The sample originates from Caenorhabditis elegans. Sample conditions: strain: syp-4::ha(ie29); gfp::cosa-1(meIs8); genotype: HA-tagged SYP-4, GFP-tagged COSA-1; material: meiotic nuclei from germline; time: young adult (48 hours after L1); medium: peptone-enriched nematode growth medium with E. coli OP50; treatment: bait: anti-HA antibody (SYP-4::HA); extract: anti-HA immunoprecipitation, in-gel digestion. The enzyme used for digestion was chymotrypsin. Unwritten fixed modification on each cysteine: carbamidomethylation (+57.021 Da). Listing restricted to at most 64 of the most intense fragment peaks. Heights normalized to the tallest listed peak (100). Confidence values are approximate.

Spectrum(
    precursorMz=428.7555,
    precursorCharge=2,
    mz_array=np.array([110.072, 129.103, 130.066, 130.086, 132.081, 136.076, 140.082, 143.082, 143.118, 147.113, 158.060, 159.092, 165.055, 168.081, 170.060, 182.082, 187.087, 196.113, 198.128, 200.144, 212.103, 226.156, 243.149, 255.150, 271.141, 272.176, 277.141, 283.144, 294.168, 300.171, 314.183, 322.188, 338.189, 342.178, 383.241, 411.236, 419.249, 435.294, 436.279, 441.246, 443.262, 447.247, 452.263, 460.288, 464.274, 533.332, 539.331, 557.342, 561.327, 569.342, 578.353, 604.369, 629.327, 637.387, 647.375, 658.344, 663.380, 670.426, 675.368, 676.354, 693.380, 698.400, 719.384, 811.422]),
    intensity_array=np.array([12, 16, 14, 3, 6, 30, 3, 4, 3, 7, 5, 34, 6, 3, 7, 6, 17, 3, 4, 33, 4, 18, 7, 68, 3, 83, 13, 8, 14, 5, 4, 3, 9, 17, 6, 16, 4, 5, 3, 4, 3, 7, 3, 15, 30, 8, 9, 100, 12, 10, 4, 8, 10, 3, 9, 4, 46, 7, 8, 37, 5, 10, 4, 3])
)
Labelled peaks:
147.113	y1
460.288	y4
557.342	y5
670.426	y6
300.171	b2
129.103	y1-H2O
130.086	y1-NH3
314.183	y3-H2O
443.262	y4-NH3
693.380	b6-NH3
272.176	a2
411.236	PKNA internal
159.092	immonium W
Rank 1: WLPKNAK
Chance of being right: 0.99
Modifications: none
Theoretical neutral mass: 855.4967 Da
Precursor error: -0.3 ppm
Bond coverage: 4 of 6
Taxon: Caenorhabditis elegans
Measured neutral mass: 855.496 Da
Termini: one end was not made by the enzyme
Stretches of unproven order: K4-A6